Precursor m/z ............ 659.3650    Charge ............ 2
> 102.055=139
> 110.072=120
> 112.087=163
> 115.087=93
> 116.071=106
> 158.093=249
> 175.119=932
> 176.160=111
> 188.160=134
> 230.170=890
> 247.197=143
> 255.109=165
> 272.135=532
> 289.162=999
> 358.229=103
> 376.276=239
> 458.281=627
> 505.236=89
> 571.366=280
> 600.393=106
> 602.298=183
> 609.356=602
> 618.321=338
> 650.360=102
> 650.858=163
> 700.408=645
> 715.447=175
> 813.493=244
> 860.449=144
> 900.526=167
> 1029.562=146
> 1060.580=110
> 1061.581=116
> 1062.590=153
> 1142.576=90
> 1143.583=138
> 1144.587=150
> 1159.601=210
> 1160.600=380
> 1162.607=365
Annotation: 175.119 is y1; 289.162 is y2; 505.236 is y4; 618.321 is y5; 860.449 is y7; 458.281 is b1; 571.366 is b2; 700.408 is b3; 813.493 is b4; 900.526 is b5; 1029.562 is b6; 158.093 is y1-NH3; 272.135 is y2-NH3; 650.360 is parent-H2O^2; 650.858 is parent-NH3^2; 102.055 is immonium E; 112.087 is immonium R-NH3; 230.170 is tag ion
Best hit: [TMT6plex]-K[Succinyl]LELSENR 90%
Modified residues: a TMT 6/10/11-plex tag on the N-terminus and succinylation on K1 | Intensity explained: 63% | Backbone bonds with an ion: 7 of 7 | Observed mass: 1316.715 Da

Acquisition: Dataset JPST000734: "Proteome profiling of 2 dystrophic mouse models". The sample analysed here came from Mus musculus. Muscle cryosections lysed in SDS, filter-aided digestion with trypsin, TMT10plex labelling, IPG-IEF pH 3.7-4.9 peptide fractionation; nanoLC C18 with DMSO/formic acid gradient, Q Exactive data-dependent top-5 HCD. Experimental condition: strain: C57BL/6 background; material: tibialis anterior muscle; health: mixed: healthy and Duchenne muscular dystrophy models; time: 16 weeks of age; multiplexed genotypes: wild type, mdx, mdx52 (3 mice each); fraction: IEF fraction 32. Digestion was done with trypsin. The instrument was Q Exactive, and the fragmentation method was HCD.